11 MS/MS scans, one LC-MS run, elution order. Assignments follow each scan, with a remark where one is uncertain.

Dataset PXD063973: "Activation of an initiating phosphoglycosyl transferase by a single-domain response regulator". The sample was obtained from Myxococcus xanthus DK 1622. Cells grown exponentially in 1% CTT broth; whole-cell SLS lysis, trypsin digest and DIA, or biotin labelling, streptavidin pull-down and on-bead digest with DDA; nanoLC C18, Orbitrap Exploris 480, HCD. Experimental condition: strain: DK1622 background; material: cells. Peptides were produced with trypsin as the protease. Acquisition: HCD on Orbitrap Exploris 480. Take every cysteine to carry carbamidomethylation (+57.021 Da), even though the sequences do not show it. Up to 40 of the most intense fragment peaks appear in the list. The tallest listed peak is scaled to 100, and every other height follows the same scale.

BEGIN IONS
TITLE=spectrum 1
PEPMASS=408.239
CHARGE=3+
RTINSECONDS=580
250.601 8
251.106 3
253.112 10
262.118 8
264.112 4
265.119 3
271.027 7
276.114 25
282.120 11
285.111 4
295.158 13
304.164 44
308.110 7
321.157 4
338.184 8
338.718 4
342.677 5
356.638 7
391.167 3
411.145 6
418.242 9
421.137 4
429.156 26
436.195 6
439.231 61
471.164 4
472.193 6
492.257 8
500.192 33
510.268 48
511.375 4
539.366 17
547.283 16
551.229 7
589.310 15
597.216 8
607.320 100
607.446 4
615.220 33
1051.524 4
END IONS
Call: RVVLAHEGSVR (prob. 90%)
Modified residues: none; Neutral mass: 1221.695 Da
Assignments:
539.366  b5
547.283  y5
418.242  y4
342.677  y6^2+
511.375  a5
338.718  b6^2+
Further peaks fit a co-eluting peptide: GHSM(ox)ADPATYR [z=3] - b3 282.120, y2 338.184, b4 429.156, y3 439.231, b5 500.192, y4 510.268, y5 607.320, b6 615.220

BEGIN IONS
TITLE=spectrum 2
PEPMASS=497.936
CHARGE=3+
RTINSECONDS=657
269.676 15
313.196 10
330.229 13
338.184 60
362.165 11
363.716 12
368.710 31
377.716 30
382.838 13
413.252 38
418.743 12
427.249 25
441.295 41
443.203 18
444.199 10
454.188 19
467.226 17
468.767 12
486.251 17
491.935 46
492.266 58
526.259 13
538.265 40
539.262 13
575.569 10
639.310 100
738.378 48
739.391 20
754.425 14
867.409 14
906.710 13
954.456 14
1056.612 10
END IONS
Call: RVGKPSEVTAEYR (prob. 99%)
Modified residues: none; Neutral mass: 1490.786 Da
Assignments:
639.310  y5
338.184  y2
492.266  p-NH3^3+
738.378  y6
491.935  p-H2O^3+
441.295  b4
538.265  y4
368.710  b7-H2O^2+
377.716  b7^2+
427.249  b8^2+
467.226  y3
269.676  b5^2+
754.425  b7
954.456  y8
526.259  y9^2+
468.767  b9-H2O^2+
313.196  b3

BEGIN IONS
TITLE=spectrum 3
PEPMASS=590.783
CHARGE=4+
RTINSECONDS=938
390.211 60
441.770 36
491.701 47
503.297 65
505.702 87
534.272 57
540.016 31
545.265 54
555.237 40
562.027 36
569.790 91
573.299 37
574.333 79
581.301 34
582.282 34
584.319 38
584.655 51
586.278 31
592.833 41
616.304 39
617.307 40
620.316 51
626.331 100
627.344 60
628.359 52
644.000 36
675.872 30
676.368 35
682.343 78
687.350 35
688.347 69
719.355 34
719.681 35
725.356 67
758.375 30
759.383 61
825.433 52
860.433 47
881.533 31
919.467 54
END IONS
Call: DAEDAHAYHVIANQGGHAIGTGR (prob. 99%)
Modified residues: none; Neutral mass: 2359.103 Da
Assignments:
626.331  y13^2+
569.790  y12^2+
505.702  b9^2+
574.333  y6
682.343  y20^3+
725.356  y21^3+
503.297  y5
390.211  y4
534.272  y11^2+
825.433  y9
620.316  y18^3+
555.237  b10^2+
644.000  y19^3+
562.027  y22^4+
676.368  y14^2+ isotope
586.278  p-H2O^4+
675.872  y14^2+

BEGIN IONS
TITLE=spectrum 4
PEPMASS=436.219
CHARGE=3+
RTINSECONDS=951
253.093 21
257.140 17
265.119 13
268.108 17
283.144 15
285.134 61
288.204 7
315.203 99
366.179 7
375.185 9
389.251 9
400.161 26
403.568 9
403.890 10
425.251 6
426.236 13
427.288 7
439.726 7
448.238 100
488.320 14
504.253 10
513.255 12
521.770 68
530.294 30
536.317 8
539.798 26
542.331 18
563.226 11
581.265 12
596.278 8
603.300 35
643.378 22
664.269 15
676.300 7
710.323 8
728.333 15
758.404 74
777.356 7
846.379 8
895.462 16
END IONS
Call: TYFHDISQPAK (prob. 99%)
Modified residues: none; Neutral mass: 1305.635 Da
Assignments:
448.238  y8^2+
315.203  y3
758.404  y7
521.770  y9^2+
285.134  internal-FH
603.300  y10^2+
530.294  y5
400.161  internal-FHD
643.378  y6
253.093  internal-HD
257.140  y5-NH3^2+
895.462  y8
664.269  b5
265.119  b2
426.236  y4-NH3
513.255  y9-NH3^2+
563.226  internal-YFHD
846.379  b7-H2O
439.726  y8-NH3^2+
366.179  internal-HDI
777.356  b6
425.251  y4-H2O

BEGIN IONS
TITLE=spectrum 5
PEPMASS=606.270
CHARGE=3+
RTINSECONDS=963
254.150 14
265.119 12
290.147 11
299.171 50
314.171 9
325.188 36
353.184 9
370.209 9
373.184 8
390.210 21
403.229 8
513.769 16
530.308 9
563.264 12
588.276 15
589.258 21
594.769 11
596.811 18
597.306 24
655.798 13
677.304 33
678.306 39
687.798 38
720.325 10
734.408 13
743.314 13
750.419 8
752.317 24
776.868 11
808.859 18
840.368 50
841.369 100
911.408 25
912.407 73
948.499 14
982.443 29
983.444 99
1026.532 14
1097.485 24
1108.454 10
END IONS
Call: AELEGEM(ox)GDAHMGVQAR (prob. 60%); else AEIEGEMGDAHM(ox)GVQAR (prob. 20%); else AEIEGEM(ox)GDAHMGVQAR (prob. 10%)
Neutral mass: 1815.788 Da
Assignments under the best match:
687.798  y13^2+
752.317  y14^2+
808.859  y15^2+
743.314  y14-H2O^2+
655.798  y13-CH4SO^2+
776.868  y15-CH4SO^2+
594.769  y11^2+
314.171  b3
530.308  y5
Further peaks fit a co-eluting peptide: LNAAYNCIDR [z=2] - y2 290.147, b3 299.171, b4 370.209, y3 403.229, y4 563.264, y5 677.304, y6 840.368, y7 911.408, y8 982.443

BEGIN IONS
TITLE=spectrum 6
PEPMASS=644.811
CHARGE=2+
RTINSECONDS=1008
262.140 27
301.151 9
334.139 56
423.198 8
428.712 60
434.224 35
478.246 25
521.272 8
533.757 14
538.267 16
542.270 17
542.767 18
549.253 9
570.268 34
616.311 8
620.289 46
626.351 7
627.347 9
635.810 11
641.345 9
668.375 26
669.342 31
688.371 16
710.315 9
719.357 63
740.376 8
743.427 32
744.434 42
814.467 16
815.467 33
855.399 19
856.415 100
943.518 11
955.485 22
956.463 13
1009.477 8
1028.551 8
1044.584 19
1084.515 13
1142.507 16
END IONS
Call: GFEVHVADTADK (prob. 99%)
Modified residues: none; Neutral mass: 1287.607 Da
Assignments:
856.415  y8
719.357  y7
428.712  y8^2+
334.139  b3
620.289  y6
434.224  y4
570.268  b5
669.342  b6
262.140  y2
478.246  y9^2+
955.485  y9
855.399  b8
542.767  y10^2+
542.270  a5
1142.507  b11
533.757  y10-H2O^2+
635.810  p-H2O^2+
549.253  y5
641.345  a6
740.376  b7
1009.477  b10-H2O
423.198  internal-HVAD

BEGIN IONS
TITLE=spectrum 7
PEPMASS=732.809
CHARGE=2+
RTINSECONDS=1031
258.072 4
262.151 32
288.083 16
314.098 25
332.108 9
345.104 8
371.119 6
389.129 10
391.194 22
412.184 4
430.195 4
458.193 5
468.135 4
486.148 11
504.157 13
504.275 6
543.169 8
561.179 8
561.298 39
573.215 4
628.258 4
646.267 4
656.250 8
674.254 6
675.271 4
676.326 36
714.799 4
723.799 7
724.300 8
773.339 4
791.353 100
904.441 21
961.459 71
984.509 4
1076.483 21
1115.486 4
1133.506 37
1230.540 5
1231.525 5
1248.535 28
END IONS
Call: DTDGDGLDDGLESR (prob. 99%)
Modified residues: none; Neutral mass: 1463.603 Da
Assignments:
791.353  y7
961.459  y9
561.298  y5
1133.506  y11
676.326  y6
262.151  y2
1248.535  y12
314.098  b3-H2O
391.194  y3
1076.483  y10
904.441  y8
288.083  internal-DGD
504.157  b5
486.148  b5-H2O
389.129  b4
332.108  b3
543.169  b6-H2O
656.250  b7-H2O
724.300  p-NH3^2+
345.104  internal-DGDG
561.179  b6
723.799  p-H2O^2+
371.119  b4-H2O
504.275  y4
1115.486  y11-H2O
773.339  y7-H2O

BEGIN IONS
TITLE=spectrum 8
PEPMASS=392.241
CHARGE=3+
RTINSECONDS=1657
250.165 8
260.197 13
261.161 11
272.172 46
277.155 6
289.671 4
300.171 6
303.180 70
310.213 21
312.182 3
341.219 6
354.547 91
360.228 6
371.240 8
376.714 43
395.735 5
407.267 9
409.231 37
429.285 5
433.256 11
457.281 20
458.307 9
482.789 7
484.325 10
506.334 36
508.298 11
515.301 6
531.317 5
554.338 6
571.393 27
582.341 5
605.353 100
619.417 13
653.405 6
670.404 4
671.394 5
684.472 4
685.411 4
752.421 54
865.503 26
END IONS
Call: LPVIFPVHPR (prob. 99%)
Modified residues: none; Neutral mass: 1173.701 Da
Assignments:
605.353  y5
354.547  y9^3+
303.180  y5^2+
752.421  y6
272.172  y2
376.714  y6^2+
409.231  y3
865.503  y7
310.213  b3
457.281  internal-PVIF
508.298  y4
261.161  internal-IF
433.256  y7^2+
482.789  y8^2+
360.228  internal-VIF
554.338  internal-PVIFP
653.405  internal-PVIFPV
531.317  y9^2+

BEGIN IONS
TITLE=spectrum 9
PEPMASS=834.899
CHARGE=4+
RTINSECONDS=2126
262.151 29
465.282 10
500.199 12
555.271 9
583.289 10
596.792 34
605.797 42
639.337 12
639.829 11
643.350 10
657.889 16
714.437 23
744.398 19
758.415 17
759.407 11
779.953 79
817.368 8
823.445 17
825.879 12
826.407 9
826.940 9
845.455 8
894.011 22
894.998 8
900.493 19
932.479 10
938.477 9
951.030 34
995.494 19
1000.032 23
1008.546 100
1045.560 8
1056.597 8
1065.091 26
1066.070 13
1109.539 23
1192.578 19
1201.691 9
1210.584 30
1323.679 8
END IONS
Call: VDPGETDPTNPDTDGDGLLDGLELGVTTAQAPR (prob. 60%)
Neutral mass: 3335.567 Da
Assignments:
900.493  y9
744.398  y7
643.350  y6

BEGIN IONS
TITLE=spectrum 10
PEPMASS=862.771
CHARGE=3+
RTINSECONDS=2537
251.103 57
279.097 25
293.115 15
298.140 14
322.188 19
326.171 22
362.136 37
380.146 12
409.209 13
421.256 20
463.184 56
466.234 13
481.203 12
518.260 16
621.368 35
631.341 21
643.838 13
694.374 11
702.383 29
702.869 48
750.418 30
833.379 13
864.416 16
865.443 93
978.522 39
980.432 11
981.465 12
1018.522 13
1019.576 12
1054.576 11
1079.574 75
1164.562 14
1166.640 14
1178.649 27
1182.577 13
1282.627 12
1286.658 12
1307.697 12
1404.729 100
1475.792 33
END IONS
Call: DYTTPTATFIAPEVTLDESLVFR (prob. 99%)
Modified residues: none; Neutral mass: 2585.291 Da
Assignments:
1404.729  y12
865.443  y7
1079.574  y9
251.103  a2
463.184  b4-H2O
702.869  y12^2+
978.522  y8
362.136  b3-H2O
621.368  y5
1475.792  y13
750.418  y6
1178.649  y10
279.097  b2
326.171  internal-PEV
631.341  internal-PTATFI
421.256  y3
322.188  y2
518.260  internal-PTATF
1164.562  b11-H2O
298.140  internal-APE
833.379  b8-H2O
1182.577  b11
380.146  b3
1307.697  y11
980.432  b9-H2O

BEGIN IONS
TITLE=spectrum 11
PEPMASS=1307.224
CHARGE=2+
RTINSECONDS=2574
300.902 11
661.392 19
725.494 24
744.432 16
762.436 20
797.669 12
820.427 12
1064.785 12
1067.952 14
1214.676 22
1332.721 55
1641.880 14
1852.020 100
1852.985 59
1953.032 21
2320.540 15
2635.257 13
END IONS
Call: YLVTALTPLAEQVSSDAEPALLALK (prob. 60%)
Neutral mass: 2612.433 Da
Assignments:
1852.020  y18
725.494  y7
1214.676  y12
1953.032  y19
762.436  b7
661.392  b6
744.432  b7-H2O
1641.880  y16